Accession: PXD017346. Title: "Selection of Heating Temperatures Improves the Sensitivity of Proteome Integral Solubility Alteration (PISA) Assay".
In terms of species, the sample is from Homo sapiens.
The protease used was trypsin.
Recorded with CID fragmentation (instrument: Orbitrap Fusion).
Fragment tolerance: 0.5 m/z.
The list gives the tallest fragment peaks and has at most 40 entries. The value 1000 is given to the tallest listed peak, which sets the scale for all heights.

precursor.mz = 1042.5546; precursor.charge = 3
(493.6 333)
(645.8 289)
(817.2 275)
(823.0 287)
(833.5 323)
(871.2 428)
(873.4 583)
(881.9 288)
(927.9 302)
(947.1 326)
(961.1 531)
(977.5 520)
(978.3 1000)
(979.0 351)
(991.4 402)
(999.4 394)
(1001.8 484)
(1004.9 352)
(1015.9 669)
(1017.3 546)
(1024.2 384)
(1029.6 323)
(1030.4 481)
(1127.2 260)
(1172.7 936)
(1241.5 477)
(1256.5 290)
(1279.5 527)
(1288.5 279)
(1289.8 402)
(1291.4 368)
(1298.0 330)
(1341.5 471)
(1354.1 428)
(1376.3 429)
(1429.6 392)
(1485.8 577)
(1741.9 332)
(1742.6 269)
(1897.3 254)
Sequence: (tmt)-TDSINILADVLPEEMPTTVLQSMK(tmt) with a sodium ion in place of a proton (+21.982 Da) (unlocalised)
Probability: 0.40
Other contenders: none close
Measured neutral mass: 3124.642 Da
Peak identities: 817.2 = b13^2+; 823.0 = y12^2+; 873.4 = b6; 881.9 = b14^2+; 927.9 = y14^2+; 947.1 = b15^2+; 977.5 = y15^2+; 1127.2 = y18^2+; 1172.7 = b9; 1288.5 = y21-H2O^2+ or y21-NH3^2+; 1741.9 = y13